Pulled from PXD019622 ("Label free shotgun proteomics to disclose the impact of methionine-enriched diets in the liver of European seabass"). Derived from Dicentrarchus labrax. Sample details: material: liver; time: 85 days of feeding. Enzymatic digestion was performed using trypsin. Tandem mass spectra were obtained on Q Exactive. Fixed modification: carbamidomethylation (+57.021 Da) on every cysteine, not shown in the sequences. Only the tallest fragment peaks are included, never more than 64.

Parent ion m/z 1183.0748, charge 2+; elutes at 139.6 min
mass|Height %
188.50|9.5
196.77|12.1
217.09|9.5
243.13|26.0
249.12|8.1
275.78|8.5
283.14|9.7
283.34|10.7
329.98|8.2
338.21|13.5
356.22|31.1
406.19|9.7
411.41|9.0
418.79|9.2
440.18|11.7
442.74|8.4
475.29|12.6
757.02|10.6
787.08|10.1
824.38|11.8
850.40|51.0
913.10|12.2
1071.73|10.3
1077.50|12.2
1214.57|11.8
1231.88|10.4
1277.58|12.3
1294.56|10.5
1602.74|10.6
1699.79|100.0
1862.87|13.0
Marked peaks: y10 (1077.50), y12 (1277.58), y15 (1602.74), y16 (1699.79), y16 2+ (850.40), y17 (1862.87), b2 (243.13), b3 (356.22), b3-H2O (338.21)
Ranking: {"ELLFYPPEVEATITGESCPGR": "90%"}
Mods: only the fixed ones; Mass error: +1.8 ppm; Intensity explained: 55%; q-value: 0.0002; Protein match: Nodal modulator 1 (nomo, A0A8C4IBJ2); Organism: Dicentrarchus labrax; Order not fixed by the main ion series: E1-L2, P7-V9, E10-A11, T12-R21